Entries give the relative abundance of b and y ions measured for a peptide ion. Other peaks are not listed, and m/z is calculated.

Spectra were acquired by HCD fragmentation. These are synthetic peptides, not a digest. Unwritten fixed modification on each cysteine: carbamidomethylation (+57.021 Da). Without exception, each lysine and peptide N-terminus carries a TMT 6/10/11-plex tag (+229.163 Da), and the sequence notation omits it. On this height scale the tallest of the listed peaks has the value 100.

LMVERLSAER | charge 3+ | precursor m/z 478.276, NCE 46
```
175.119 | 100 y1,
304.162 | 5 y2,
343.254 | 68 b1,
366.212 | 6 y6++,
375.199 | 11 y3,
429.757 | 7 b5++,
462.231 | 30 y4,
474.295 | 64 b2,
480.267 | 1 y8++,
486.299 | 1 b6++,
529.815 | 4 b7++,
545.787 | 2 y9++,
565.334 | 2 b8++,
573.363 | 21 b3,
575.315 | 19 y5,
629.855 | 1 b9++,
702.406 | 10 b4,
731.416 | 1 y6
```

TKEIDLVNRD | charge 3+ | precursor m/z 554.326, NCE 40
```
134.045 | 3 y1,
290.146 | 5 y2,
331.218 | 2 b1,
344.742 | 5 b2++,
404.189 | 4 y3,
409.263 | 20 b3++,
465.805 | 7 b4++,
503.257 | 4 y4,
523.318 | 100 b5++,
579.860 | 27 b6++,
616.341 | 38 y5,
629.395 | 10 b7++,
665.880 | 4 y9++,
686.416 | 9 b8++,
731.368 | 6 y6,
844.452 | 7 y7,
973.495 | 3 y8
```

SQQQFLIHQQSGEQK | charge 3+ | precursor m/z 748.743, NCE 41
```
317.202 | 13 b1,
376.276 | 32 y1,
389.219 | 1 y5++,
445.261 | 26 b2,
504.334 | 25 y2,
517.277 | 1 y7++,
573.319 | 37 b3,
585.807 | 4 y8++,
606.340 | 4 b8++,
633.377 | 7 y3,
670.370 | 3 b9++,
690.398 | 22 y4,
701.378 | 93 b4,
777.430 | 37 y5,
848.446 | 100 b5,
905.489 | 19 y6,
961.530 | 73 b6,
1033.548 | 13 y7,
1074.615 | 29 b7,
1170.606 | 8 y8,
1211.673 | 2 b8,
1283.691 | 2 y9
```

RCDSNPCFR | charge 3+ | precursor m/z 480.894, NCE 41
```
175.119 | 70 y1,
193.639 | 8 b1++,
290.139 | 9 y4++,
322.187 | 40 y2,
331.168 | 100 b3++,
374.684 | 11 b4++,
386.271 | 7 b1,
431.706 | 89 b5++,
480.232 | 23 b6++,
482.218 | 40 y3,
579.271 | 81 y4,
780.346 | 37 y6,
862.404 | 9 b5,
895.373 | 7 y7,
1055.403 | 11 y8
```

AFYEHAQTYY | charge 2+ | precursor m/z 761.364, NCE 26
```
182.081 | 1 y1,
301.207 | 1 b1,
345.145 | 7 y2,
439.224 | 41 b5++,
446.192 | 5 y3,
448.276 | 3 b2,
474.742 | 40 b6++,
538.772 | 100 b7++,
574.251 | 5 y4,
589.296 | 69 b8++,
611.339 | 5 b3,
670.827 | 31 b9++,
740.382 | 40 b4,
782.347 | 4 y6,
877.441 | 33 b5,
948.478 | 27 b6,
1076.536 | 8 b7,
1177.584 | 1 b8
```

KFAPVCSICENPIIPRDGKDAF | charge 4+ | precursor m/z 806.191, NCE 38
```
166.086 | 3 y1,
294.218 | 17 b1++,
367.752 | 39 b2++,
403.270 | 100 b3++,
451.797 | 19 b4++,
501.331 | 39 b5++,
567.809 | 12 y8++,
581.346 | 34 b6++,
587.428 | 12 b1,
624.351 | 10 y9++,
624.862 | 42 b7++,
680.893 | 6 y10++,
681.404 | 21 b8++,
709.408 | 1 y4,
729.419 | 33 y11++,
734.497 | 11 b2,
761.420 | 10 b9++,
766.430 | 24 y5,
786.441 | 19 y12++,
805.534 | 21 b3,
819.445 | 3 b17+++,
825.941 | 11 b10++,
850.962 | 10 y13++,
881.457 | 7 y6,
882.963 | 16 b11++,
930.977 | 21 y14++,
931.489 | 17 b12++,
987.519 | 7 y15++,
988.031 | 5 b13++,
1001.655 | 6 b5,
1031.035 | 10 y16++,
1111.051 | 9 y17++,
1134.610 | 13 y8,
1160.585 | 2 y18++,
1209.111 | 6 y19++,
1247.695 | 3 y9,
1248.718 | 4 b7,
1361.802 | 3 b8,
1457.831 | 5 y11
```

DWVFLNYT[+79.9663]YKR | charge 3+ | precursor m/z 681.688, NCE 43
```
175.119 | 49 y1,
266.692 | 8 y2++,
345.197 | 80 b1,
348.224 | 27 y3++,
531.276 | 69 b2,
532.377 | 3 y2,
630.345 | 100 b3,
695.440 | 6 y3,
777.413 | 76 b4,
890.497 | 18 b5,
1004.540 | 10 b6
```

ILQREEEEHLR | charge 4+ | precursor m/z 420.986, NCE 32
```
175.119 | 42 y1,
213.135 | 58 y3++,
277.656 | 11 y4++,
288.203 | 99 y2,
342.177 | 1 y5++,
343.254 | 42 b1,
366.516 | 1 y8+++,
370.753 | 10 b4++,
425.262 | 54 y3,
435.274 | 14 b5++,
446.897 | 3 y10+++,
456.338 | 19 b2,
465.247 | 11 b9+++,
471.220 | 2 y7++,
499.795 | 71 b6++,
549.270 | 3 y8++,
554.305 | 14 y4,
564.317 | 100 b7++,
584.397 | 6 b3,
613.300 | 9 y9++,
628.838 | 79 b8++,
669.842 | 39 y10++,
683.347 | 8 y5,
697.367 | 6 b9++,
812.390 | 1 y6,
941.432 | 2 y7
```

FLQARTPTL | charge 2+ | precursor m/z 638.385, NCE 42
```
132.102 | 5 y1,
233.150 | 37 y2,
330.202 | 56 y3,
377.239 | 100 b1,
423.263 | 49 b5++,
431.250 | 13 y4,
473.787 | 8 b6++,
490.323 | 83 b2,
522.314 | 2 b7++,
572.837 | 10 b8++,
587.351 | 7 y5,
618.381 | 94 b3,
658.388 | 10 y6,
689.418 | 48 b4,
786.447 | 21 y7,
899.531 | 21 y8,
946.567 | 2 b6
```

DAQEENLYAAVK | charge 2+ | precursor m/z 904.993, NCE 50
```
345.197 | 100 b1,
376.276 | 37 y1,
416.234 | 39 b2,
475.344 | 7 y2,
544.293 | 32 b3,
546.381 | 5 y3,
617.418 | 3 y4,
673.335 | 20 b4,
780.482 | 1 y5,
802.378 | 14 b5,
916.421 | 17 b6,
1029.505 | 3 b7
```

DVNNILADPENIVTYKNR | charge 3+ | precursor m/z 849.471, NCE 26
```
175.119 | 1 y1,
345.197 | 3 b1,
444.266 | 3 b2,
558.308 | 1 b3,
618.867 | 5 y8++,
672.351 | 4 b4,
731.914 | 100 y10++,
785.435 | 6 b5,
789.428 | 3 y11++,
824.946 | 3 y12++,
881.488 | 4 y13++,
898.520 | 4 b6,
910.531 | 3 y5,
938.031 | 1 y14++,
969.557 | 3 b7,
1009.599 | 3 y6,
1052.073 | 1 y16++,
1084.584 | 35 b8,
1462.822 | 1 y10
```

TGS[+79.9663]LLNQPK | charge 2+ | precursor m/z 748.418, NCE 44
```
331.218 | 24 b1,
376.276 | 28 y1,
388.239 | 20 b2,
473.328 | 100 y2,
601.387 | 3 y3,
715.430 | 7 y4,
828.514 | 3 y5
```